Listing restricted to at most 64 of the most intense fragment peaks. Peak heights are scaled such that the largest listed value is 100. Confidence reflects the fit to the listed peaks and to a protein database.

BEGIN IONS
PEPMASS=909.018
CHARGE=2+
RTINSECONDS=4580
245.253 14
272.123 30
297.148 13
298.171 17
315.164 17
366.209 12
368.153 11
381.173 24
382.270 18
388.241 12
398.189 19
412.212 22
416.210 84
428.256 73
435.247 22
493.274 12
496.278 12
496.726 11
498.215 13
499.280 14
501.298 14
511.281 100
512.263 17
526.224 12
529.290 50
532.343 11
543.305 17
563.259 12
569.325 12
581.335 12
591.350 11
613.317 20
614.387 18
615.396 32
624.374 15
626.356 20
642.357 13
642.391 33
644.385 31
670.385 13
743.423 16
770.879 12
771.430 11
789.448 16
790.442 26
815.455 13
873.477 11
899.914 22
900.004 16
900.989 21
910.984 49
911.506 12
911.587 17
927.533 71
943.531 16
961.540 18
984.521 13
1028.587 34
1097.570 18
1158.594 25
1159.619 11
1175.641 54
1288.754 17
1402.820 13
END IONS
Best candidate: TNVTLIFTANQALLAAR (very strong)
Monoisotopic mass: 1816.0207 Da; Precursor neutral mass: 1816.021 Da
Matched peaks:
ion	m/z
y6	614.387
y9	927.533
y10	1028.587
y11	1175.641
y12	1288.754
b3	315.164
b4	416.210
b5	529.290
b6	642.391
b7	789.448
b9	961.540
y14-NH3^2	743.423
b5-H2O	511.281
b5-NH3	512.263
b6-H2O	624.374
b7-H2O	771.430
b8-NH3	873.477
b9-H2O	943.531
a5	501.298
prec-H2O^2	900.004

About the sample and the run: Digestion enzyme: trypsin.